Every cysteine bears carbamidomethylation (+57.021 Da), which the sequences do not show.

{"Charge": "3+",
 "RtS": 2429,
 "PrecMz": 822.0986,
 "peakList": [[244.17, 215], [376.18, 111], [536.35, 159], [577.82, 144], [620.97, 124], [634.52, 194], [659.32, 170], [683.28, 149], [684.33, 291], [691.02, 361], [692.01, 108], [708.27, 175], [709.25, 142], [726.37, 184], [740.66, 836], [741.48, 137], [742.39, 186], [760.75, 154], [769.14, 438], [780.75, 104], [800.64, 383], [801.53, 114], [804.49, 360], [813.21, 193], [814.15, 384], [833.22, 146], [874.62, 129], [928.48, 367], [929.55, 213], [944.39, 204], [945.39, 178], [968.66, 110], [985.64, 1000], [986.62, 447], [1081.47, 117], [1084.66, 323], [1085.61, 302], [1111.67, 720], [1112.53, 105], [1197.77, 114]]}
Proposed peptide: AM[+15.9949]QEHGHHPLLLVGGATGLIGDPK [probable, 90%]
Elemental formula: C108H174N32O32S; Monoisotopic mass: 2463.2693 Da; Share of listed intensity explained: 56%; Protein's organism: Cutibacterium granulosum; Precursor neutral mass: 2463.274 Da
Annotation:
mz,ion
985.64,y11
740.66,b13 2+
986.62,y11 isotope
769.14,b14 2+
800.64,y8
928.48,y10
691.02,b12 2+
1084.66,y12
244.17,y2
929.55,y10 isotope
944.39,b8
634.52,b11 2+
833.22,b16 2+
577.82,b10 2+
874.62,b17-H2O 2+
801.53,y8 isotope
1197.77,y13
968.66,b19 2+

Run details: The material is from Cutibacterium granulosum DSM 20700. Cleavage enzyme: trypsin. The measurements used Orbitrap Fusion Lumos as the mass spectrometer and CID for fragmentation. Expect fragment mass errors of up to 0.5 m/z.